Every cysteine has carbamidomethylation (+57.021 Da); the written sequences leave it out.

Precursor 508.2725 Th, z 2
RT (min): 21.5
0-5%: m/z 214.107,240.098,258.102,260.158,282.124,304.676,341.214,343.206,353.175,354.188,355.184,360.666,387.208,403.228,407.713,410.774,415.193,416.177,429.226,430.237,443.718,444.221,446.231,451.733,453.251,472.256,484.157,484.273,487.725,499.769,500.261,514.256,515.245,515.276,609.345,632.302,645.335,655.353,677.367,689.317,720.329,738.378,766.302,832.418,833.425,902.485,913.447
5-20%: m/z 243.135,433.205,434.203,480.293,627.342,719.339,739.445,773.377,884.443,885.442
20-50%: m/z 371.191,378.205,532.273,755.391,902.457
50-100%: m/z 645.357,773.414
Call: IEQIVREE
Match probability: 0.99
Modified residues: none
Monoisotopic mass: 1014.5346 Da
Precursor error: -4.1 ppm
Intensity explained: 74%
Cleavages seen: 6 of 7
From protein: Proline--tRNA ligase (proS, B8GWT1)
Residues: 53-60
Species: Caulobacter vibrioides
Neutral mass: 1014.530 Da
Peptide ends: one end was not made by the enzyme
Assigned peaks:
243.14 → b2+
353.18 → b3-H2O+
371.19 → b3+
378.21 → y6-H2O++
387.21 → y6++
415.19 → y3-H2O+
416.18 → y3-NH3+
433.21 → y3+
451.73 → y7++
484.27 → b4+
499.77 → prec-NH3++
514.26 → y4-H2O+
515.25 → y4-NH3+
532.27 → y4+
627.34 → y5-H2O+
645.36 → y5+
739.45 → b6+
755.39 → y6-H2O+
773.41 → y6+
884.44 → y7-H2O+
885.44 → y7-NH3+
902.46 → y7+

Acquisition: Sample: Caulobacter vibrioides NA1000. Conditions of this sample: strain: NA1000; medium: PYE. The protease used was trypsin. Run on timsTOF Pro.